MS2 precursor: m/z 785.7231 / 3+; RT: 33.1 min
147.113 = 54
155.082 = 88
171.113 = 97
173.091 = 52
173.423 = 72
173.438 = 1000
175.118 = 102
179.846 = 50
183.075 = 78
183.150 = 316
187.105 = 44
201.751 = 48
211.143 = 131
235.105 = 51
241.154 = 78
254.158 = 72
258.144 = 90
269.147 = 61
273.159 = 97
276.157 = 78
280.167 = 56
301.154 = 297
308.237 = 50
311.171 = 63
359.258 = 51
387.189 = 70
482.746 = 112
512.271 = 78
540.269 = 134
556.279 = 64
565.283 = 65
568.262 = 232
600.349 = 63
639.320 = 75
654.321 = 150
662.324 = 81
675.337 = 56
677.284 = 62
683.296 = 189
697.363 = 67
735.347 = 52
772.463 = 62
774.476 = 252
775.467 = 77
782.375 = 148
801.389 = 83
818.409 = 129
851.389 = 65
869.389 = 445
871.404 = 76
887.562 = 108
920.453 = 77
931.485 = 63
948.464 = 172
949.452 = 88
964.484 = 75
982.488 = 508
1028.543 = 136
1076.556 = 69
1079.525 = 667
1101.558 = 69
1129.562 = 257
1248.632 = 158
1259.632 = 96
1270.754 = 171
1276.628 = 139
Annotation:
147.113: y1
276.157: y2
568.262: y4
869.389: y7
1079.525: y9
540.269: y9++
801.389: y13++
697.363: b6
982.488: b9
1129.562: b10
565.283: b10++
1276.628: b11
258.144: y2-H2O
387.189: y3-H2O
183.075: b2-H2O
311.171: b3-H2O
964.484: b9-H2O
482.746: b9-H2O++
556.279: b10-H2O++
173.091: a2
1248.632: a11
171.113: int(GI)
183.150: int(PL-CO)
211.143: int(PL)
512.271: int(PLSVD)
654.321: int(PRDGID)
675.337: int(PLSVDY)
What it could be:
#1 (ac)-SAKPRDGIDFFPLSVDYEEK | 0.75
#2 SAK(ac)PRDGIDFFPLSVDYEEK | 0.10
Positional isomers that this scan does not fully resolve.
Neutral mass: 2354.147 Da

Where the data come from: Origin (species): Clostridioides difficile 630. RNA-binding proteins of Clostridium difficile strain 630 were captured from cell lysate with biotinylated bait RNAs on streptavidin beads and identified by mass spectrometry. Conditions of this sample: strain: 630; material: cell lysate; extract: RNA-bait pull-down eluate (streptavidin beads). Cleaved with trypsin. MS instrument: Orbitrap Fusion | fragmentation: HCD.